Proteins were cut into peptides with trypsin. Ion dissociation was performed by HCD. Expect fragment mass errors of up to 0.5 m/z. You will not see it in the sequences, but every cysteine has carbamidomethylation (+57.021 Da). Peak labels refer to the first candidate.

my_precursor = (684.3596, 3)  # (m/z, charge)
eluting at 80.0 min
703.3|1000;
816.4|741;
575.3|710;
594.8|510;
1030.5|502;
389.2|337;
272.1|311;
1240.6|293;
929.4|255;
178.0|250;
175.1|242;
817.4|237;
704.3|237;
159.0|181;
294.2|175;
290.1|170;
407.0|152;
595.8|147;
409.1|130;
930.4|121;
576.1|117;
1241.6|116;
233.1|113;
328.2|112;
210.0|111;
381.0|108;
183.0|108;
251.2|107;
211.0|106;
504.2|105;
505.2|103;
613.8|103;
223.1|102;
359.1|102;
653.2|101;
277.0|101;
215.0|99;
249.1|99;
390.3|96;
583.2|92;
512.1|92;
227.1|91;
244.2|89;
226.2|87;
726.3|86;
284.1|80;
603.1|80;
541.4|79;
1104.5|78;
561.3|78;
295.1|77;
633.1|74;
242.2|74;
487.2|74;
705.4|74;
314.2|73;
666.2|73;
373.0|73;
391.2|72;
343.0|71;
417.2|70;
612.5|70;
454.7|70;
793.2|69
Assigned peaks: 175.1: y1 | 389.2: y3 | 504.2: y4 | 575.3: y5 | 703.3: y6 | 816.4: y7 | 929.4: y8 | 1030.5: y9 | 1240.6: y11 | 159.0: b2 | 272.1: b3 | 454.7: b9++ | 487.2: y4-NH3 | 417.2: b4-H2O | 793.2: b8-H2O | 1104.5: b11-H2O | 244.2: a3 | 390.3: y3 13C | 576.1: y5 13C | 704.3: y6 13C | 817.4: y7 13C | 930.4: y8 13C | 1241.6: y11 13C
Plausible peptides:
1. SALYSSSDPLTLLQADTLR, confident
Calculated mass: 2050.0582 Da; Bond coverage: 12 of 18; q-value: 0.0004